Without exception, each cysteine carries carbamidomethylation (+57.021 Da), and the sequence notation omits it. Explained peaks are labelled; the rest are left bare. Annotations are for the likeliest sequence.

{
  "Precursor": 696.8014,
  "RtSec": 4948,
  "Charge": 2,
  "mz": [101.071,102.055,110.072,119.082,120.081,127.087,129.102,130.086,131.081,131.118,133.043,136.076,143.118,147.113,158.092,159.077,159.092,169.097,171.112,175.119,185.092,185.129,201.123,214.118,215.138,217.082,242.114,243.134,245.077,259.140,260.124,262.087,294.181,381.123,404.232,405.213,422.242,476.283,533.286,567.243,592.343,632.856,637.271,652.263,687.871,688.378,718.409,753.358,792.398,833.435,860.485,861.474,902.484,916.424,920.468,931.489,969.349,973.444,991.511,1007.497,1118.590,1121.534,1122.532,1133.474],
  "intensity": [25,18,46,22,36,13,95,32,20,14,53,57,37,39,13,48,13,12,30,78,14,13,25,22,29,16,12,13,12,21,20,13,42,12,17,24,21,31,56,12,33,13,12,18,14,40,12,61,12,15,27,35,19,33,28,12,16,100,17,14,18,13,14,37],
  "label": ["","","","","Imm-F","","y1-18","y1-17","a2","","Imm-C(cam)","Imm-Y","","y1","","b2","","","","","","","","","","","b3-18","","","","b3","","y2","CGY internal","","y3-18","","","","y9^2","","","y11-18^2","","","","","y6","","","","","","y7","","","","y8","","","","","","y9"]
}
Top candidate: TGTCGYCGLQ[+0.9840]FK
Match confidence: tentative, 40%

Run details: The material is from Mus musculus. Experimental condition: genotype: wild type. The peptides result from digestion with trypsin. The instrument in this experiment was Q Exactive Plus; ions were fragmented by HCD.